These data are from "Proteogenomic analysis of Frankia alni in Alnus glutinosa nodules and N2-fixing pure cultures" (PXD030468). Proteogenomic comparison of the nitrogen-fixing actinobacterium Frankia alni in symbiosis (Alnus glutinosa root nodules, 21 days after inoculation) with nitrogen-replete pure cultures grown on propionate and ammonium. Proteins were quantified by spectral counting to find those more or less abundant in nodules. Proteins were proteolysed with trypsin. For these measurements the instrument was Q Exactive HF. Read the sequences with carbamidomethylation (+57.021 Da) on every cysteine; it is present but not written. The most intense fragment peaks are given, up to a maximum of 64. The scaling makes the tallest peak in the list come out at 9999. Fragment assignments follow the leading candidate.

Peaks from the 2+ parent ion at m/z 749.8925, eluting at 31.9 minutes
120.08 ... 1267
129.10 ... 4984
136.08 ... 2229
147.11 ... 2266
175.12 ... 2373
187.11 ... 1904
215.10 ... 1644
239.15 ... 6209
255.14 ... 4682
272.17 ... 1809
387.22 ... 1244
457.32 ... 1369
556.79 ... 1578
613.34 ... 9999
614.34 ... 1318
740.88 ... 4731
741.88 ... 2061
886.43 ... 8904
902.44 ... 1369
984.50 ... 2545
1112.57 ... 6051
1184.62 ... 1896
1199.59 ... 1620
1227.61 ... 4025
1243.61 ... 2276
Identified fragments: 175.12 (y1); 272.17 (y2); 613.34 (y5); 902.44 (y8); 1112.57 (y10); 556.79 (y10(2+)); 1243.61 (y11); 387.22 (b3); 886.43 (b8); 1227.61 (b11); 255.14 (y2-NH3); 239.15 (b2-NH3); 740.88 (p-H2O(2+))
Possible identities:
#1 VRMPISSDLNNPR, 99%
PTMs: none
Chemical formula: C62H107N21O20S
Monoisotopic mass: 1497.7722 Da
Error: -1.2 ppm
Backbone bonds with an ion: 6 of 12